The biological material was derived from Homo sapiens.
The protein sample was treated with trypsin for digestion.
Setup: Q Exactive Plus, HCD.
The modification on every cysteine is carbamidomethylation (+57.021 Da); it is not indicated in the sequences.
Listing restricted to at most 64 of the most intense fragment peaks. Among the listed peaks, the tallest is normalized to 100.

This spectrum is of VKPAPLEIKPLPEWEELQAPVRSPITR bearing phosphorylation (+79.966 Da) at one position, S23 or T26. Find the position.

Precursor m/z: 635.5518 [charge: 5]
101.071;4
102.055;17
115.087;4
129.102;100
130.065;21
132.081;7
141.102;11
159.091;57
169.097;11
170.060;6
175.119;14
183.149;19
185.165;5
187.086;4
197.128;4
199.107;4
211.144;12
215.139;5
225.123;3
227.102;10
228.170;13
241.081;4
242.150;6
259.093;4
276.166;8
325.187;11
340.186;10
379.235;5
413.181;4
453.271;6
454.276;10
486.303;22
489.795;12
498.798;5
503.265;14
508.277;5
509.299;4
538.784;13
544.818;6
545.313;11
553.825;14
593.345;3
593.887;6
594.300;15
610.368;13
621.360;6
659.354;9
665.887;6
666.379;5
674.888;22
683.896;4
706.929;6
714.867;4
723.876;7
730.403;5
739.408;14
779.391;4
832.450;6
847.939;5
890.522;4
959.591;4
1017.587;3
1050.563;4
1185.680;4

Supporting ion data: y2 at 276.166 and y4 at 486.303. Fit: S23, not T26. Site = S23; peptide = VKPAPLEIKPLPEWEELQAPVRS[+79.9663]PITR.

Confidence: secure
Annotated peaks: 159.091 (immonium W), 674.888 (y12-H3PO4^2), 486.303 (y4), 102.055 (immonium E), 594.300 (y10-NH3^2), 175.119 (y1), 503.265 (y8^2), 553.825 (y10-H3PO4^2), 739.408 (y13-H3PO4^2), 610.368 (y11-H3PO4^2), 228.170 (b2), 538.784 (y9^2), 211.144 (b2-NH3), 489.795 (y9-H3PO4^2), 141.102 (int. PA-CO), 169.097 (int. PA), 227.102 (int. PE), 454.276 (y8-H3PO4^2), 340.186 (int. PLE), 659.354 (y11^2), 276.166 (y2), 723.876 (y12^2), 706.929 (b13^2), 621.360 (int. PAPLEI), 453.271 (int. PLEI), 242.150 (int. LQ), 593.887 (b11^2), 832.450 (y14-H3PO4^2), 508.277 (int. PAPLE), 215.139 (int. IT), 379.235 (b4-NH3), 259.093 (int. EE), 199.107 (int. PE-CO), 779.391 (y13-H2O^2), 714.867 (y12-H2O^2), 1050.563 (y18-H3PO4^2), 413.181 (int. PEW), 197.128 (int. PV), 101.071 (immonium Q), 959.591 (b9-NH3), 241.081 (int. EE-H2O)